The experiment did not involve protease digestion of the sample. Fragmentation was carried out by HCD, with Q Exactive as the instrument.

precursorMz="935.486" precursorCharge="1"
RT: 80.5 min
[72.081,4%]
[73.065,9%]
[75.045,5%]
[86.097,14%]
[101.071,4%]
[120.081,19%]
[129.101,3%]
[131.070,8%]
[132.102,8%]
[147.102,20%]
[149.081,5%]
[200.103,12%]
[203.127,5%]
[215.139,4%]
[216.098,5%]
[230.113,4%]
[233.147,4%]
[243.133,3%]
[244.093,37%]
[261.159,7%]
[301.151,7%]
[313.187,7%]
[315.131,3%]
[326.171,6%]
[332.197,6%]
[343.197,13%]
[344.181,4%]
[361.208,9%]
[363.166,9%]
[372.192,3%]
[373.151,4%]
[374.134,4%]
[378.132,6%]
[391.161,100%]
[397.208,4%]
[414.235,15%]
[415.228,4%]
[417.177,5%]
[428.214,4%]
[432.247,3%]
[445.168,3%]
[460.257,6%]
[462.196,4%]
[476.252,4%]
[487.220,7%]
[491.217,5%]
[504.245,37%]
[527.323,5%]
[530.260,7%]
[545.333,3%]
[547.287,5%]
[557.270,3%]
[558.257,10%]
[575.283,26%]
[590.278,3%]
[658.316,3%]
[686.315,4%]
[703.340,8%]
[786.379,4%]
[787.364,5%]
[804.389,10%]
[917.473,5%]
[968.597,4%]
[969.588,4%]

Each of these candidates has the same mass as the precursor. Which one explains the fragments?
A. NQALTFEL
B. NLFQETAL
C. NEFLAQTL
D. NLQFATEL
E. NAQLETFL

Select C (NEFLAQTL). Count of matched b and y ions: 2 for A, 2 for B, 11 for C, 2 for D and 2 for E.

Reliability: firm
Peaks accounted for: 132.10 is y1; 233.15 is y2; 361.21 is y3; 432.25 is y4; 545.33 is y5; 244.09 is b2; 391.16 is b3; 504.25 is b4; 575.28 is b5; 703.34 is b6; 804.39 is b7; 215.14 is y2-H2O; 343.20 is y3-H2O; 414.24 is y4-H2O; 527.32 is y5-H2O; 487.22 is b4-NH3; 557.27 is b5-H2O; 558.26 is b5-NH3; 686.32 is b6-NH3; 786.38 is b7-H2O; 787.36 is b7-NH3; 216.10 is a2; 363.17 is a3; 476.25 is a4; 547.29 is a5; 917.47 is precursor-H2O; 200.10 is int AQ; 230.11 is int QT; 261.16 is int FL; 301.15 is int AQT; 313.19 is int LAQ; 332.20 is int FLA; 460.26 is int FLAQ; 86.10 is imm L/I; 101.07 is imm Q; 120.08 is imm F